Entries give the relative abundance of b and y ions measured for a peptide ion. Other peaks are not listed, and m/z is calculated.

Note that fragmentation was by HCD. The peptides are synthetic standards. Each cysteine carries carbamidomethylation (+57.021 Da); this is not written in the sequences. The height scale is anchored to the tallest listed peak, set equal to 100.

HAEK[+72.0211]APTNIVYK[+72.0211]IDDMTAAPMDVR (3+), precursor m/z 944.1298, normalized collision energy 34
175.119 | 26 <y1>
195.111 | 2 <y3²⁺>
209.103 | 9 <b2>
274.187 | 100 <y2>
305.153 | 2 <b5²⁺>
309.157 | 2 <y5²⁺>
338.146 | 3 <b3>
389.214 | 5 <y3>
404.203 | 3 <b7²⁺>
461.225 | 3 <b8²⁺>
517.767 | 42 <b9²⁺>
538.262 | 17 <b4>
567.301 | 7 <b10²⁺>
609.299 | 55 <b5>
617.308 | 88 <y5>
688.345 | 55 <y6>
748.891 | 4 <b12²⁺>
759.382 | 40 <y7>
807.400 | 6 <b7>
860.429 | 39 <y8>
921.442 | 35 <b8>
991.470 | 19 <y9>
1034.526 | 35 <b9>
1106.497 | 17 <y10>
1133.595 | 58 <b10>
1156.067 | 2 <b20²⁺>
1221.524 | 45 <y11>
1296.658 | 40 <b11>
1334.608 | 23 <y12>
1496.774 | 12 <b12>
1534.724 | 8 <y13>
1697.787 | 6 <y14>

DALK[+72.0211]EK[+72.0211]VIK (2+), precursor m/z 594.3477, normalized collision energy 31
147.113 | 65 <y1>
187.071 | 60 <b2>
260.197 | 25 <y2>
300.155 | 19 <b3>
359.265 | 16 <y3>
415.219 | 2 <b6²⁺>
444.774 | 14 <y6²⁺>
500.271 | 8 <b4>
501.316 | 37 <y7²⁺>
536.834 | 4 <y8²⁺>
559.381 | 17 <y4>
688.424 | 95 <y5>
829.430 | 8 <b6>
888.540 | 100 <y6>
928.499 | 3 <b7>
1001.624 | 46 <y7>
1041.583 | 1 <b8>
1072.661 | 1 <y8>

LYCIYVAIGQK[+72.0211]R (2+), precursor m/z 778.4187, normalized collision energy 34
175.119 | 20 <y1>
277.155 | 27 <b2>
375.235 | 6 <y2>
503.294 | 7 <y3>
560.315 | 55 <y4>
673.399 | 34 <y5>
744.436 | 80 <y6>
843.505 | 63 <y7>
1006.568 | 100 <y8>
1119.652 | 35 <y9>

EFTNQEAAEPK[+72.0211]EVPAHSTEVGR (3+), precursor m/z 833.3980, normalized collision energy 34
175.119 | 4 <y1>
232.140 | 4 <y2>
277.118 | 8 <b2>
331.209 | 5 <y3>
393.199 | 5 <y7²⁺>
428.717 | 1 <y8²⁺>
460.251 | 2 <y4>
477.244 | 12 <y9²⁺>
492.209 | 2 <b4>
526.778 | 5 <y10²⁺>
561.299 | 4 <y5>
591.299 | 1 <y11²⁺>
620.267 | 3 <b5>
648.331 | 12 <y6>
691.357 | 3 <y12²⁺>
739.884 | 57 <y13²⁺>
749.310 | 1 <b6>
773.357 | 1 <b13²⁺>
785.390 | 9 <y7>
804.405 | 2 <y14²⁺>
820.347 | 1 <b7>
839.923 | 5 <y15²⁺>
856.427 | 5 <y8>
875.442 | 6 <y16²⁺>
891.384 | 2 <b8>
939.963 | 2 <y17²⁺>
953.480 | 100 <y9>
1020.427 | 3 <b9>
1052.548 | 19 <y10>
1061.014 | 1 <y19²⁺>
1084.493 | 7 <b19²⁺>
1117.480 | 7 <b10>
1181.591 | 14 <y11>
1381.707 | 3 <y12>
1478.760 | 28 <y13>
1607.802 | 3 <y14>
1678.839 | 1 <y15>

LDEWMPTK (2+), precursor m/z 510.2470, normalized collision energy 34
147.113 | 21 <y1>
229.118 | 28 <b2>
248.160 | 13 <y2>
345.213 | 100 <y3>
358.161 | 13 <b3>
476.254 | 21 <y4>
662.333 | 12 <y5>
791.376 | 16 <y6>
906.403 | 33 <y7>

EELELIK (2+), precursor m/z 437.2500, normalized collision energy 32
147.113 | 100 <y1>
259.092 | 8 <b2>
260.197 | 66 <y2>
308.207 | 17 <y5²⁺>
372.177 | 3 <b3>
373.281 | 75 <y3>
501.219 | 1 <b4>
502.324 | 79 <y4>
614.303 | 1 <b5>
615.408 | 70 <y5>
744.450 | 10 <y6>

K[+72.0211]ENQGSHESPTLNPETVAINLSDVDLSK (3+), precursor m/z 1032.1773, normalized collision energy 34
147.113 | 18 <y1>
234.145 | 23 <y2>
330.166 | 22 <b2>
347.229 | 21 <y3>
444.209 | 7 <b3>
462.256 | 32 <y4>
535.231 | 12 <b9²⁺>
561.324 | 26 <y5>
572.267 | 11 <b4>
634.281 | 13 <b11²⁺>
676.351 | 20 <y6>
690.823 | 12 <b12²⁺>
747.845 | 19 <b13²⁺>
763.383 | 50 <y7>
853.380 | 14 <b7>
876.467 | 43 <y8>
982.422 | 40 <b8>
990.510 | 90 <y9>
1069.454 | 62 <b9>
1103.594 | 74 <y10>
1174.631 | 95 <y11>
1267.555 | 20 <b11>
1273.700 | 26 <y12>
1374.747 | 33 <y13>
1380.639 | 40 <b12>
1494.682 | 100 <b13>
1503.790 | 10 <y14>
1600.843 | 36 <y15>

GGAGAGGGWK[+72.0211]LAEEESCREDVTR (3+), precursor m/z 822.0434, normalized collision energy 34
115.050 | 11 <b2>
175.119 | 53 <y1>
186.087 | 34 <b3>
243.109 | 52 <b4>
276.167 | 7 <y2>
314.146 | 25 <b5>
375.235 | 76 <y3>
490.262 | 15 <y4>
619.305 | 11 <y5>
1018.971 | 43 <y16²⁺>
1047.481 | 50 <y17²⁺>
1075.992 | 100 <y18²⁺>
1140.021 | 50 <y20²⁺>

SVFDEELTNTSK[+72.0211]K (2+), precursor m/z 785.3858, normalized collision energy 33
147.113 | 35 <y1>
187.108 | 62 <b2>
334.176 | 5 <b3>
347.229 | 29 <y2>
434.261 | 39 <y3>
449.203 | 8 <b4>
535.309 | 30 <y4>
578.246 | 4 <b5>
649.352 | 42 <y5>
707.288 | 4 <b6>
750.399 | 100 <y6>
820.372 | 2 <b7>
863.483 | 68 <y7>
992.526 | 48 <y8>
1121.568 | 44 <y9>
1236.595 | 58 <y10>
1383.664 | 54 <y11>

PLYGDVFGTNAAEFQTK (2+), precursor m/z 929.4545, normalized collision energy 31
147.113 | 25 <y1>
211.144 | 100 <b2>
248.160 | 31 <y2>
374.207 | 16 <b3>
376.219 | 20 <y3>
431.229 | 6 <b4>
505.251 | 1 <y9²⁺>
523.287 | 37 <y4>
533.762 | 1 <y10²⁺>
546.256 | 41 <b5>
607.296 | 5 <y11²⁺>
645.324 | 13 <b6>
652.330 | 20 <y5>
723.367 | 13 <y6>
792.393 | 31 <b7>
794.404 | 12 <y7>
824.386 | 2 <y15²⁺>
849.414 | 2 <b8>
950.462 | 1 <b9>
1009.495 | 11 <y9>
1064.505 | 4 <b10>
1066.516 | 49 <y10>
1206.579 | 5 <b12>
1213.585 | 30 <y11>
1312.653 | 15 <y12>
1335.622 | 1 <b13>
1427.680 | 5 <y13>
1484.702 | 14 <y14>
1610.749 | 1 <b15>
1647.765 | 14 <y15>

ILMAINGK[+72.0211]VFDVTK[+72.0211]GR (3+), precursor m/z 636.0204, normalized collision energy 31
175.119 | 32 <y1>
227.175 | 34 <b2>
232.140 | 17 <y2>
267.156 | 9 <y4²⁺>
316.690 | 3 <y5²⁺>
358.216 | 14 <b3>
374.203 | 1 <y6²⁺>
429.253 | 14 <b4>
432.257 | 23 <y3>
497.272 | 3 <y8²⁺>
533.304 | 66 <y4>
542.337 | 11 <b5>
632.373 | 53 <y5>
656.380 | 4 <b6>
713.401 | 14 <b7>
747.400 | 54 <y6>
894.468 | 100 <y7>
913.518 | 6 <b8>
993.536 | 35 <y8>
1012.586 | 1 <b9>
1193.652 | 2 <y9>
1250.674 | 1 <y10>
1364.717 | 3 <y11>

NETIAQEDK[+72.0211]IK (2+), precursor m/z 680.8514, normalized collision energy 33
147.113 | 100 <y1>
244.093 | 72 <b2>
345.140 | 33 <b3>
460.313 | 16 <y3>
575.340 | 18 <y4>
704.383 | 16 <y5>
832.441 | 28 <y6>
903.478 | 96 <y7>
1016.562 | 33 <y8>
1117.610 | 18 <y9>

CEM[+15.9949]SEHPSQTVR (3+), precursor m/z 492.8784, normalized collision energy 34
175.119 | 26 <y1>
274.187 | 3 <y2>
344.193 | 29 <y6²⁺>
375.235 | 10 <y3>
412.722 | 16 <y7²⁺>
477.244 | 6 <y8²⁺>
503.294 | 13 <y4>
520.760 | 19 <y9²⁺>
590.326 | 33 <y5>
594.277 | 22 <y10²⁺>
658.799 | 7 <y11²⁺>
687.378 | 100 <y6>
824.437 | 14 <y7>